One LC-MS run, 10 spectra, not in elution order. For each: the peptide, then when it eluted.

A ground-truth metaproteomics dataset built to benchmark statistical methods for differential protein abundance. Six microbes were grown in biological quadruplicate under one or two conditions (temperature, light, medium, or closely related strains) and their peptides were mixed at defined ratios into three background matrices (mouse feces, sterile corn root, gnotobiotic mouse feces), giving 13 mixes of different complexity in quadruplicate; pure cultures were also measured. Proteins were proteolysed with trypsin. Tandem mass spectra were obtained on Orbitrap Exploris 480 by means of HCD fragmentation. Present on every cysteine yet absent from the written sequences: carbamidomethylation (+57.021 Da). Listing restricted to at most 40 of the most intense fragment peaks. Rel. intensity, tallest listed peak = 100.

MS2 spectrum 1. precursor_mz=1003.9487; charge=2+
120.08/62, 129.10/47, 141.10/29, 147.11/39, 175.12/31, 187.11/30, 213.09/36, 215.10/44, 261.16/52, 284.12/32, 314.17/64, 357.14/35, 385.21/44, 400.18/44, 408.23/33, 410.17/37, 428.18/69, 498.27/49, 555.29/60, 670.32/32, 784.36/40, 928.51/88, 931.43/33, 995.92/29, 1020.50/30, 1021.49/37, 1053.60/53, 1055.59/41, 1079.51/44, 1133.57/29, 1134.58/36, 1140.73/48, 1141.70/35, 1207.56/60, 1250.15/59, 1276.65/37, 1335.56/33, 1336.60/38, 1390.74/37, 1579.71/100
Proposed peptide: APDGSPFQEFFNDFFNK
Probability correct: 0.99
Fragment matches: 120.08 imm(F), 129.10 y1-H2O, 141.10 a2, 147.11 y1, 261.16 y2, 284.12 b3, 357.14 internal PDGS, 400.18 a5, 408.23 y3, 410.17 b5-H2O, 428.18 b5, 555.29 y4, 670.32 y5, 784.36 y6, 931.43 y7, 1207.56 y9, 1579.71 y12
Recorded at 129.1 min

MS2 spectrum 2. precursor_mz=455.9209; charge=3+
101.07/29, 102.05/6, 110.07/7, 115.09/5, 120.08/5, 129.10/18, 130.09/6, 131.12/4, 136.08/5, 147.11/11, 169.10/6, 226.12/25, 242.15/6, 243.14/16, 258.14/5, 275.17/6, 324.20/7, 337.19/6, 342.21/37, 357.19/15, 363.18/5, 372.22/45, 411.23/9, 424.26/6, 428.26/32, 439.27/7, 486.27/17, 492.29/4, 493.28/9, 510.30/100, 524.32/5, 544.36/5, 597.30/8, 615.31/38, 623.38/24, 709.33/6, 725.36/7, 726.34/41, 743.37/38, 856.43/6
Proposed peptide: NKVPALQENPQK
Probability correct: 0.99
Fragment matches: 101.07 imm(Q), 102.05 imm(E), 129.10 y1-H2O, 130.09 y1-NH3, 147.11 y1, 169.10 internal PA, 226.12 b2-NH3, 242.15 internal LQ, 243.14 b2, 258.14 y2-NH3, 275.17 y2, 324.20 b3-H2O, 342.21 b3, 363.18 y6-H2O²⁺, 372.22 y3, 439.27 b4, 486.27 y4, 492.29 b5-H2O, 493.28 b5-NH3, 510.30 b5, 597.30 y5-H2O, 615.31 y5, 623.38 b6, 725.36 y6-H2O, 726.34 y6-NH3, 743.37 y6
Recorded at 39.9 min

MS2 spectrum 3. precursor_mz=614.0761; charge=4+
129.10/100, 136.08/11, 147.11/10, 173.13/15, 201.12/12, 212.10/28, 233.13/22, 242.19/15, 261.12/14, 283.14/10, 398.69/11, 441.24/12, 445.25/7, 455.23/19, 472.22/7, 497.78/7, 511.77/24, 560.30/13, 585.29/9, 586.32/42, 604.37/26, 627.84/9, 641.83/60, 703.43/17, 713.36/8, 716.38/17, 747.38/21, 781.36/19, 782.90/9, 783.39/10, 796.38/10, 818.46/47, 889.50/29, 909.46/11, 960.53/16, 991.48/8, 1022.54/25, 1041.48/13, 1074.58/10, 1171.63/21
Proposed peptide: LKAGECHLIPYPNAADVSELKK
Probability correct: 0.99
Fragment matches: 129.10 y1-H2O, 136.08 imm(Y), 147.11 y1, 212.10 internal PN, 233.13 internal PY-CO, 242.19 b2, 261.12 internal PY, 283.14 internal PNA, 398.69 b7²⁺, 445.25 y8²⁺, 455.23 b8²⁺, 472.22 internal PYPN, 511.77 b9²⁺, 560.30 b10²⁺, 586.32 y11²⁺, 604.37 y5, 641.83 b11²⁺, 703.43 y6, 716.38 y13²⁺, 747.38 b13²⁺, 782.90 b14²⁺, 783.39 b14²⁺+i, 796.38 b7, 818.46 y7, 889.50 y8, 909.46 b8, 960.53 y9, 1022.54 b9, 1074.58 y10, 1171.63 y11
Recorded at 74.2 min

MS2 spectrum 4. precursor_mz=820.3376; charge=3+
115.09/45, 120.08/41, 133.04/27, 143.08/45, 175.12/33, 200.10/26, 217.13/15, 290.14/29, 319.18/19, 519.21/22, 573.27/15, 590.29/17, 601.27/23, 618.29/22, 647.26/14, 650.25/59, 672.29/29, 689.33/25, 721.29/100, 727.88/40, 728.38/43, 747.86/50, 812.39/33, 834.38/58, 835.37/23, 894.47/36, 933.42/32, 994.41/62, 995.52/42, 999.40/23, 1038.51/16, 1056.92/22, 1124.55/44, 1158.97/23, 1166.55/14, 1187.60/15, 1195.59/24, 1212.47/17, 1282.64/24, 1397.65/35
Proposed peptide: AAGFDWREPGCSMCLAMNDDR
Probability correct: 0.99
Fragment matches: 115.09 a2, 120.08 imm(F), 133.04 imm(C(cam)), 143.08 b2, 175.12 y1, 200.10 b3, 290.14 y2, 519.21 y4, 650.25 y5, 721.29 y6, 834.38 y7, 933.42 b8, 994.41 y8, 999.40 y16²⁺, 1056.92 y17²⁺, 1158.97 y19²⁺, 1212.47 y10
Recorded at 97.1 min

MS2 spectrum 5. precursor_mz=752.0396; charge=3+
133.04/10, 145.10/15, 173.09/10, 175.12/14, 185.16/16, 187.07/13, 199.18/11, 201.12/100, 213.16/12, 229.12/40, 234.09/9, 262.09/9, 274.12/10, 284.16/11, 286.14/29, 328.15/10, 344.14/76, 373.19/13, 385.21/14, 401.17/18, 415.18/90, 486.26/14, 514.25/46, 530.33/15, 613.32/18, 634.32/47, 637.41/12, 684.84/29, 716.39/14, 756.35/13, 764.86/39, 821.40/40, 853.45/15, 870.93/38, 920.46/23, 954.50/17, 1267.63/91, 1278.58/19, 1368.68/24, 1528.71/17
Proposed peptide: DIDAVVICTPTDTHADLIER
Probability correct: 0.99
Fragment matches: 133.04 imm(C(cam)), 175.12 y1, 185.16 internal VI-CO, 187.07 internal DA, 201.12 a2, 213.16 internal VI, 229.12 b2, 234.09 internal CT-CO, 262.09 internal CT, 274.12 internal IC, 286.14 internal DAV, 344.14 b3, 373.19 internal VIC, 385.21 internal DAVV, 415.18 b4, 486.26 a5, 514.25 b5, 530.33 y4, 613.32 b6, 634.32 y11²⁺, 684.84 y12²⁺, 716.39 y6, 756.35 y13-NH3²⁺, 764.86 y13²⁺, 821.40 y14²⁺, 853.45 y7, 870.93 y15²⁺, 920.46 y16²⁺, 954.50 y8, 1267.63 y11, 1368.68 y12, 1528.71 y13
Recorded at 102.2 min

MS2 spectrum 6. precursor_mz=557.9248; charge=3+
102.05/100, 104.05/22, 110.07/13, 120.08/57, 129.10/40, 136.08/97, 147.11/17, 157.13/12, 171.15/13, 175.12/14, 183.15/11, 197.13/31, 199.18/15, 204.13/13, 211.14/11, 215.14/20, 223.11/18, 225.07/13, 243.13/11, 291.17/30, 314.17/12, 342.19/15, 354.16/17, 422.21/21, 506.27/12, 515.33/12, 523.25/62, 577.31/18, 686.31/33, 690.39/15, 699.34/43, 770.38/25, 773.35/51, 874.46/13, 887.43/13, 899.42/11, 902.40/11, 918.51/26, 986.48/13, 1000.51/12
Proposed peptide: MPLIEDAESYTMSGK
Probability correct: 0.99
Fragment matches: 102.05 imm(E), 104.05 imm(M), 129.10 y1-H2O, 136.08 imm(Y), 147.11 y1, 183.15 internal PL-CO, 204.13 y2, 211.14 internal PL, 215.14 internal IE-CO, 243.13 internal IE, 291.17 y3, 342.19 b3, 422.21 y4, 523.25 y5, 686.31 y6, 699.34 b6, 770.38 b7, 773.35 y7, 899.42 b8, 902.40 y8
Recorded at 96.9 min

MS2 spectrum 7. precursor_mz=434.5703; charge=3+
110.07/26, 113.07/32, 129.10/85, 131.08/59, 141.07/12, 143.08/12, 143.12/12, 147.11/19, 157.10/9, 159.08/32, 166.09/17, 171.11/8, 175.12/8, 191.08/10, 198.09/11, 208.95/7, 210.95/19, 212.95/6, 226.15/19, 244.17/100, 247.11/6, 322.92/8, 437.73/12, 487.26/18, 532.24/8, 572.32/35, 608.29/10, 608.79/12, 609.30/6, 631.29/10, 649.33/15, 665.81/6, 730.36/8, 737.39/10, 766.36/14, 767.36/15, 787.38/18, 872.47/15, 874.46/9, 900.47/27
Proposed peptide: GTGIVHQDHIPK
Probability correct: 0.99
Fragment matches: 110.07 imm(H), 129.10 y1-H2O, 131.08 a2, 141.07 b2-H2O, 143.12 internal GI-CO, 147.11 y1, 159.08 b2, 171.11 internal GI, 198.09 b3-H2O, 226.15 y2-H2O, 244.17 y2, 437.73 y7²⁺, 487.26 y8²⁺, 572.32 y10²⁺, 737.39 y6, 874.46 y7
Recorded at 39.0 min

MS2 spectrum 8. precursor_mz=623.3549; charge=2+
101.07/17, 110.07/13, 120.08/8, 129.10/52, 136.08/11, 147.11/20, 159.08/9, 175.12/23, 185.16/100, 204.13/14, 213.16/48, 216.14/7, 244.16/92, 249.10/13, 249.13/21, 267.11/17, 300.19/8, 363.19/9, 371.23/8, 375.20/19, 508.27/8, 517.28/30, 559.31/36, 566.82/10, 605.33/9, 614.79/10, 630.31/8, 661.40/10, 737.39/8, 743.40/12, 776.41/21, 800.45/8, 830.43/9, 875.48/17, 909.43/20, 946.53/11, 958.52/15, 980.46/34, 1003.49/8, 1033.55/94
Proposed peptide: LVSAVDKELSKG
Probability correct: 0.99
Fragment matches: 159.08 internal SA, 185.16 a2, 204.13 y2, 213.16 b2, 216.14 internal SK, 300.19 b3, 371.23 b4, 508.27 y10-H2O²⁺, 517.28 y10²⁺, 566.82 y11²⁺, 661.40 y6, 776.41 y7, 875.48 y8, 946.53 y9, 1033.55 y10
Recorded at 50.2 min

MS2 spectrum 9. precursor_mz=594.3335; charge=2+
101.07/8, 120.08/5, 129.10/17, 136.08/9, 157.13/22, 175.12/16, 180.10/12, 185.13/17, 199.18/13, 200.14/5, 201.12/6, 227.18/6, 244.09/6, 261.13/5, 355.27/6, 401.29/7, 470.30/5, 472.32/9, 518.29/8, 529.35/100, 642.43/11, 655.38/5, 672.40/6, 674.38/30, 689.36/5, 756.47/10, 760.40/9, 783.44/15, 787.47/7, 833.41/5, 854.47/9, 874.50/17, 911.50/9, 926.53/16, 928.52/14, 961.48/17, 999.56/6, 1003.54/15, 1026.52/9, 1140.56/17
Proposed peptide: ALESLGVLETR
Probability correct: 0.99
Fragment matches: 157.13 a2, 175.12 y1, 185.13 b2, 518.29 y4, 674.38 y6, 787.47 y7, 874.50 y8, 1003.54 y9
Another precursor seems to contribute: KLLDQGQAGDNIGALIR, 3+, precursor 594.67. Ions: 355.27 b3, 401.29 y3, 470.30 b4, 472.32 y4, 529.35 y5, 642.43 y6, 655.38 b6, 756.47 y7, 783.44 b7, 854.47 b8, 911.50 b9, 928.52 y9, 999.56 y10, 1026.52 b10, 1140.56 b11
Recorded at 84.7 min

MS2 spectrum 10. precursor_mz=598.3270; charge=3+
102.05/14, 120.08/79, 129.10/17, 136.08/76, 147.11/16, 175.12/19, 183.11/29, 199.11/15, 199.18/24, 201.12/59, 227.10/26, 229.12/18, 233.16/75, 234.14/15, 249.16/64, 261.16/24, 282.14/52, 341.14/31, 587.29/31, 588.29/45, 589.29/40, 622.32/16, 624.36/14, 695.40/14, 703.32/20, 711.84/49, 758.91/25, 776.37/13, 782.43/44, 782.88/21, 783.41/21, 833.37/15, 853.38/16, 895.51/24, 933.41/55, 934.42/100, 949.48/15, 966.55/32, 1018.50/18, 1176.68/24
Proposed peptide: LYPENPIALSAQAHLR
Probability correct: 0.99
Fragment matches: 102.05 imm(E), 136.08 imm(Y), 175.12 y1, 249.16 a2, 341.14 internal PEN, 622.32 internal PENPIA, 624.36 y5, 695.40 y6, 758.91 y14²⁺, 782.43 y7, 895.51 y8, 966.55 y9, 1176.68 y11
Recorded at 85.5 min